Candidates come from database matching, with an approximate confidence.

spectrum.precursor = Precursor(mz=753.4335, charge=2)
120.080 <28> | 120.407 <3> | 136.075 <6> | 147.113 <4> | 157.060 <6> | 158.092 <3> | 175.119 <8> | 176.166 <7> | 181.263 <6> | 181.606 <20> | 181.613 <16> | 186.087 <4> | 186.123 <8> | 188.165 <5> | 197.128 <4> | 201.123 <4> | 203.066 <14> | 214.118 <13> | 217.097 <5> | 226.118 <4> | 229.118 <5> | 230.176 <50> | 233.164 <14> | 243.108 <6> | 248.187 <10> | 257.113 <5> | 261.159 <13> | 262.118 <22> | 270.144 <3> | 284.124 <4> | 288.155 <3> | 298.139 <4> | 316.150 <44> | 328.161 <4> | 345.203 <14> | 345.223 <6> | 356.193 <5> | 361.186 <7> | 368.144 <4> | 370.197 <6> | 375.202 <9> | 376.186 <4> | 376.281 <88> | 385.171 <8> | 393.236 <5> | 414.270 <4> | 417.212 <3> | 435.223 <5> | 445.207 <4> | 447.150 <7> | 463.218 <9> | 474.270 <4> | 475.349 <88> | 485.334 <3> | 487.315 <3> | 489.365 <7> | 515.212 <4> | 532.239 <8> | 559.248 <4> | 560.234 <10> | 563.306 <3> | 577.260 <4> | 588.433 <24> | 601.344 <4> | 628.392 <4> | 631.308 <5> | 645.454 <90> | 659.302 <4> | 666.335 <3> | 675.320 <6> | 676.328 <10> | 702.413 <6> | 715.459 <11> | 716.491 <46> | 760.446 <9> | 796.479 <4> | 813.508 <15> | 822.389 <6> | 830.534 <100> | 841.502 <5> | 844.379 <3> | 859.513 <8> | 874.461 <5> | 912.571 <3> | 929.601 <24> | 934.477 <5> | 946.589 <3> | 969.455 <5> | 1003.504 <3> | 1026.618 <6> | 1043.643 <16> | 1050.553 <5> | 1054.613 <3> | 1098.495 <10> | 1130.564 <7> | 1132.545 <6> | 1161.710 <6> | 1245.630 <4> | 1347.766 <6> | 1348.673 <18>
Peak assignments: 376.28 is y(1) +K[TMT6plex], 475.35 is y(2) +V, 588.43 is y(3) +I, 645.45 is y(4) +G, 716.49 is y(5) +A, 830.53 is y(6) +N, 929.60 is y(7) +V, 1043.64 is y(8) +N, 203.07 is b(2) +SD, 316.15 is b(3) +L, 463.22 is b(4) +F, 577.26 is b(5) +N, 676.33 is b(6) +V, 1130.56 is b(11), 813.51 is y(6)-NH3, 912.57 is y(7)-NH3, 1026.62 is y(8)-NH3, 298.14 is b(3)-H2O, 445.21 is b(4)-H2O, 559.25 is b(5)-H2O, 560.23 is b(5)-NH3, 659.30 is b(6)-NH3, 844.38 is b(8)-NH3, 288.16 is a(3), 435.22 is a(4), 158.09 is internal NA-CO, 186.09 is internal NA, 186.12 is internal NV-CO, 201.12 is internal DL-CO, 214.12 is internal NV, 229.12 is internal DL, 233.16 is internal LF-CO, 243.11 is internal NAG, 261.16 is internal LF, 262.12 is internal FN, 328.16 is internal NVN, 356.19 is internal NAGI, 361.19 is internal FNV, 375.20 is internal LFN, 376.19 is internal DLF, 474.27 is internal LFNV, 120.08 is imm(F)
Assignment: SDLFNVNAGIVK[TMT6plex], very high, 99%
Modifications: a TMT 6/10/11-plex tag on K12 | Chemical formula: C65[13C]4H113N16[15N]O20 | Calculated mass: 1504.8452 Da | Mass error: +4.8 ppm | Explained intensity: 66% | Bond coverage: 10 of 11 | Protein match: Malate dehydrogenase (mdh, P61891) | Species: Escherichia coli | Measured neutral mass: 1504.852 Da | Stretches of unproven order: S1-D2

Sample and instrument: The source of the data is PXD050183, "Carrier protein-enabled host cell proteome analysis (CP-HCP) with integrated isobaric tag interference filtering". The origin of the sample is Escherichia coli. The study tests how a high-abundance recombinant protein (BSA) interferes with quantification of E. coli host cell proteins in TMT-multiplexed carrier-proteome experiments. It compares MS2 and MS3 (SPS with real-time search) acquisition methods and introduces an interference detection channel to flag co-isolation and co-fragmentation. The sample: strain: DH5-alpha; material: cell lysate digest; medium: LB broth. Digested with trypsin. MS2 spectra: HCD, acquired on Orbitrap Fusion.